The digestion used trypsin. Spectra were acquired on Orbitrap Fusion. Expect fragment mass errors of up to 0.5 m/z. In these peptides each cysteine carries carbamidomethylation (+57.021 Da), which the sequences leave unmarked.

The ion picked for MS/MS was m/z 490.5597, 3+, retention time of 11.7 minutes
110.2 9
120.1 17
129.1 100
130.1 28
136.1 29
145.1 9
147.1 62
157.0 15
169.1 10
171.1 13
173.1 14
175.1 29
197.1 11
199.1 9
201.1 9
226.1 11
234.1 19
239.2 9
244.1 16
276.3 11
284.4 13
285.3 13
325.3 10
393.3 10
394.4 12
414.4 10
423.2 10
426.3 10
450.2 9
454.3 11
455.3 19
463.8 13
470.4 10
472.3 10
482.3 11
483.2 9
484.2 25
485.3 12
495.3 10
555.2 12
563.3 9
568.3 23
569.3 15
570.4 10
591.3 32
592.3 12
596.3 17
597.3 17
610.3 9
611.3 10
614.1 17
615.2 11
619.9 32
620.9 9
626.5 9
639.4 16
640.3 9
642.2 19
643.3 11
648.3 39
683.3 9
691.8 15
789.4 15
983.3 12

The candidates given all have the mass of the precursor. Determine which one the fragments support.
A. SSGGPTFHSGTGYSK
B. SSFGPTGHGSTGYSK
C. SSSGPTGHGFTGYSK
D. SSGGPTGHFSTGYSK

(D)

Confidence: 99%
Labelled peaks:
y1	147.1
y2	234.1
y3++	199.1
y4	454.3
y5	555.2
y6	642.2
y7	789.4
y8++	463.8
y9	983.3
y11++	591.3
y12++	619.9
y13++	648.3
y14++	691.8
b2	175.1
y1-H2O	129.1
b2-H2O	157.0
imm. F	120.1
imm. Y	136.1